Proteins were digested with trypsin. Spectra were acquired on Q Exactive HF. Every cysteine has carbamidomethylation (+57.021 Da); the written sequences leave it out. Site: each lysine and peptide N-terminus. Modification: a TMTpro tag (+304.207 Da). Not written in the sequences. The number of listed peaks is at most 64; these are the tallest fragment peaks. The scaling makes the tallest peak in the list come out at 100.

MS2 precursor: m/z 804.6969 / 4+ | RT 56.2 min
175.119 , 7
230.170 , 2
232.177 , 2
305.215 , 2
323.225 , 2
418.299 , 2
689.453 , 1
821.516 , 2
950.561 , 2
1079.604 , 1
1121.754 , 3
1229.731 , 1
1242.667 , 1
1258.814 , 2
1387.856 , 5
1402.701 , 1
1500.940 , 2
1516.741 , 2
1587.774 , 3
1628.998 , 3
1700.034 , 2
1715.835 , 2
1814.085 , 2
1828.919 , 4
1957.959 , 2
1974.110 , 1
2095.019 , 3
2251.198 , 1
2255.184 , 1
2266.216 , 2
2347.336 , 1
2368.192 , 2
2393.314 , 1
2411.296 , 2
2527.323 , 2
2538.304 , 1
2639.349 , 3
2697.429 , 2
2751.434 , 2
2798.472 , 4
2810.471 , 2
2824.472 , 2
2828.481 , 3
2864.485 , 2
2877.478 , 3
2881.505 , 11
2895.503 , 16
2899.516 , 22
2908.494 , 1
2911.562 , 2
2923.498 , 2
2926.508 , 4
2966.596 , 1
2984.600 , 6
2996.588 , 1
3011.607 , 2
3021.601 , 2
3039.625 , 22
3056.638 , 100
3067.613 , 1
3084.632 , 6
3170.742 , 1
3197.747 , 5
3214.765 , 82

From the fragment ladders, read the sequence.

The precursor ion (m/z 804.6969, charge 4+) has a neutral mass of 3214.758 Da.

y-ion ladder, read starting at the C-terminus, from H2O plus a proton (19.018):
y1 175.119: +156.101 = R
y? 821.516: +646.397 = a stretch that the mass alone does not identify
y? 950.561: +129.045 = E
y? 1079.604: +129.043 = E
y? 1242.667: +163.063 = Y
y? 1402.701: +160.034 = C(+57.02)
y? 1516.741: +114.040 = N
y? 1587.774: +71.033 = A
y? 1715.835: +128.061 = Q
y? 1828.919: +113.084 = L/I
y? 1957.959: +129.040 = E
y? 2095.019: +137.060 = H
y? 2527.323: +432.304 = K(+304.21)
y? 2697.429: +170.106 = perhaps A + V, or G + L/I (order unknown)
y? 2798.472: +101.043 = T
From the last y ion up to MH+: 417.29 = L/I with the terminal +304.21

Stepping through the b ions from the N-terminus, beginning from a proton (1.007):
b1 418.299: +417.292 = L/I with the terminal +304.21
b? 689.453: +271.154 = a stretch that the mass alone does not identify
b? 1121.754: +432.301 = K(+304.21)
b? 1258.814: +137.060 = H
b? 1387.856: +129.042 = E
b? 1500.940: +113.084 = L/I
b? 1628.998: +128.058 = Q
b? 1700.034: +71.036 = A
b? 1814.085: +114.051 = N
b? 1974.110: +160.025 = C(+57.02)
b? 2266.216: +292.106 = perhaps E + Y (order unknown)

These singly charged ions give only part of the sequence: LT[170.106 Da]KHELQANCYEE[646.397 Da]R. Leu and Ile weigh the same, so both are written L.

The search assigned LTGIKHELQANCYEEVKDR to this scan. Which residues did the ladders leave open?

170.106 = GI (calculated 170.106)
646.397 = VK[TMTpro]D (calculated 646.397)
Its calculated mass is 3214.759 Da, and the precursor gives 3214.758.

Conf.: 0.99
Annotated peaks: 175.12 -> y(1), 305.22 -> cleaved tag, 418.30 -> b(1), 689.45 -> b(4), 821.52 -> y(4), 950.56 -> y(5), 1079.60 -> y(6), 1121.75 -> b(5), 1242.67 -> y(7), 1258.81 -> b(6), 1387.86 -> b(7), 1402.70 -> y(8), 1500.94 -> b(8), 1516.74 -> y(9), 1587.77 -> y(10), 1629.00 -> b(9), 1700.03 -> b(10), 1715.84 -> y(11), 1814.09 -> b(11), 1828.92 -> y(12), 1957.96 -> y(13), 1974.11 -> b(12), 2095.02 -> y(14), 2266.22 -> b(14), 2527.32 -> y(15), 2697.43 -> y(17), 2798.47 -> y(18)